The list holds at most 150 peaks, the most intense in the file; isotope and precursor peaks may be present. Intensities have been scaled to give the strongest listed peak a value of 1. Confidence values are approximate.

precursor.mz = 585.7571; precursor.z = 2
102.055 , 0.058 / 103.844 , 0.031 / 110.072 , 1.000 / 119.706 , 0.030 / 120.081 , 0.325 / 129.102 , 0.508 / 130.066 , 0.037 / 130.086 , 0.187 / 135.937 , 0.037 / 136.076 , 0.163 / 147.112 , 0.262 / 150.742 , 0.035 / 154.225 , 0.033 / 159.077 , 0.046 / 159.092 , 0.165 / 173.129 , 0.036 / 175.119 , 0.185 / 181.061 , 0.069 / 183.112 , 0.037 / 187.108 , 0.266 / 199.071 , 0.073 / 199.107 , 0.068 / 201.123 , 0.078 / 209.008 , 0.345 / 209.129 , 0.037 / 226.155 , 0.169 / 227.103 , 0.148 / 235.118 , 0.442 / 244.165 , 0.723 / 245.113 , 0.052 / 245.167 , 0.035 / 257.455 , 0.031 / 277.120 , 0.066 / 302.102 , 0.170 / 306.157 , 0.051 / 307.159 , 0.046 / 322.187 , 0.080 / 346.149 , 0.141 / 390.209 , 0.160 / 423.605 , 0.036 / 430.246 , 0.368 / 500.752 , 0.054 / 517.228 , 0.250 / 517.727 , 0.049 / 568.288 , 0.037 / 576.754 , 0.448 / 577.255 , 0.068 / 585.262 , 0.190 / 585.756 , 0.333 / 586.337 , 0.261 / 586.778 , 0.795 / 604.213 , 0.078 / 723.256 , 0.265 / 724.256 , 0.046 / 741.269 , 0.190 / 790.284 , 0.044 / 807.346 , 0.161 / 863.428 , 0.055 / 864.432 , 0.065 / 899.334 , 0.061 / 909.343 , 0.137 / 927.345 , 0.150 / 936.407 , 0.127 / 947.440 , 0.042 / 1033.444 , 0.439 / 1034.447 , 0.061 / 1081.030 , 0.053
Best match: HPEMMDWPK - confident, 99%
Modifications: none
Error: -0.1 ppm
Matched intensity: 62%
Backbone bonds with an ion: 6 of 8
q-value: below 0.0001
Observed mass: 1169.500 Da
Peak assignments:
ion	m/z
y1	147.112
y2	244.165
y3	430.246
y6	807.346
y8	1033.444
y8(2+)	517.228
b2	235.118
b6	741.269
b7	927.345
y1-H2O	129.102
y1-NH3	130.086
y2-H2O	226.155
b3-H2O	346.149
b6-H2O	723.256
b7-H2O	909.343
prec-H2O(2+)	576.754
prec(2+)	585.756
int PE-CO	199.107
int PE	227.103
int PEMMD	604.213
int PEMMDW	790.284
immonium E	102.055
immonium H	110.072
immonium W	159.092
y2+i	245.167
y8(2+)+i	517.727
prec-H2O(2+)+i	577.255
b6-H2O+i	724.256
y8+i	1034.447

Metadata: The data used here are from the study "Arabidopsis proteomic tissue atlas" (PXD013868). Material from Arabidopsis thaliana was analysed. The sample: strain: Columbia-0; genotype: wild type. Protease used: trypsin. For these measurements the instrument was Q Exactive HF and fragmentation was done by HCD.